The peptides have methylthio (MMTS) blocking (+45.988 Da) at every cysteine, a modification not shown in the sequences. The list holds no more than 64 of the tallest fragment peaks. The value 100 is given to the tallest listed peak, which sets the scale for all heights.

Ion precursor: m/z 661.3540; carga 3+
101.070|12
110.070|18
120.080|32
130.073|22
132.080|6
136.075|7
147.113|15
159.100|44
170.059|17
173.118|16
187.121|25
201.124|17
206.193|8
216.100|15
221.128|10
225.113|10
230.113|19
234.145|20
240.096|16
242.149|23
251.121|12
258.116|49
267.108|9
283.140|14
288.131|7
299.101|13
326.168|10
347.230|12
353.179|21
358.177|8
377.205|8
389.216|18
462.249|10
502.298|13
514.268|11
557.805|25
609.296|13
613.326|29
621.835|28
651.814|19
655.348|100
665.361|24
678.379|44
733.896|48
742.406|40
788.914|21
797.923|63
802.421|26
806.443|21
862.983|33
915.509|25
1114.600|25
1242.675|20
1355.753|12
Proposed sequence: QEIQQLQAQLHYLNQK
Certainty: high
Alternatives: none
Modified residues: none
Chemical formula: C87H140N26O27
Error: +1.0 ppm
Bonds covered: 12 of 15
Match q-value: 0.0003
Protein match: Uncharacterized protein (POCTA_138.1.T0390304, A0A8S1U806)
Location: 38-53
Neutral mass: 1981.040 Da
Residues the ladder does not order: Q1-E2, A8-Q9, N14-Q15
Interpreted peaks:
a(1): 101.070
imm. H: 110.070
imm. Y: 136.075
y(1): 147.113
a(2): 230.113
b(2)-H2O: 240.096
int. IQ: 242.149
b(3)-H2O: 353.179
y(3): 389.216
y(4): 502.298
y(9)^2: 557.805
b(5)-H2O: 609.296
y(10)-NH3^2: 613.326
y(10)^2: 621.835
parent-H2O^3: 655.348
y(5): 665.361
y(11)^2: 678.379
y(12)-NH3^2: 733.896
y(12)^2: 742.406
b(13)-NH3^2: 788.914
y(13)-NH3^2: 797.923
y(6): 802.421
y(13)^2: 806.443
y(14)^2: 862.983
y(7): 915.509
y(9): 1114.600
y(10): 1242.675
y(11): 1355.753

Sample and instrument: Proteins were digested with trypsin. MS/MS acquired on LTQ Orbitrap Elite.